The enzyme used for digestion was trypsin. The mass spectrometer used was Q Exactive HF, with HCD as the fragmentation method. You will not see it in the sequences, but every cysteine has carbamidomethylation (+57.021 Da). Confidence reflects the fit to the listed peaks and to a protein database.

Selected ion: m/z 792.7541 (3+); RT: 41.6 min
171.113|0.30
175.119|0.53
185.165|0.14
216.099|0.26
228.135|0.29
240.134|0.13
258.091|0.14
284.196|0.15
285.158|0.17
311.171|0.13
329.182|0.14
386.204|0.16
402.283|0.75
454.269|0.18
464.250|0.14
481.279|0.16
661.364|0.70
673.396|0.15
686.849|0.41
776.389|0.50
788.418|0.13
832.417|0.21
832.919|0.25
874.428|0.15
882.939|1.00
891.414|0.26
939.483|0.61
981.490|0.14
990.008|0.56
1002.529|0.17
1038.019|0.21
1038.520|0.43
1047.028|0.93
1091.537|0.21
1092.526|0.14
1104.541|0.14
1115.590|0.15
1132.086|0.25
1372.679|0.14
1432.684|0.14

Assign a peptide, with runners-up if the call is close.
{"LGINTLTSTRVESIDDSGDKVR": "firm"}

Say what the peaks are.
- y16^2, 882.939
- y19^2, 1047.028
- y3, 402.283
- y6, 661.364
- y17^2, 939.483
- y18^2, 990.008
- y1, 175.119
- y7, 776.389
- y19-17^2, 1038.520
- b2, 171.113
- int IN, 228.135
- int NT, 216.099
- y8, 891.414
- y21^2, 1132.086
- y15^2+i, 832.919
- y19-18^2, 1038.019
- y10, 1091.537
- y15^2, 832.417
- int GIN, 285.158
- int GINT, 386.204
- b5-18, 481.279
- y16-17^2, 874.428
- b3, 284.196
- y18-17^2, 981.490
- int INT, 329.182
- int INT-18, 311.171

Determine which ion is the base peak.
The peak at m/z 882.939 is y16^2: the last 16 residues (TSTRVESIDDSGDKVR), charge 2+.

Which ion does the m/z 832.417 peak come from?
m/z 832.417 is identified as y15^2, representing the last 15 residues (STRVESIDDSGDKVR), charge 2+.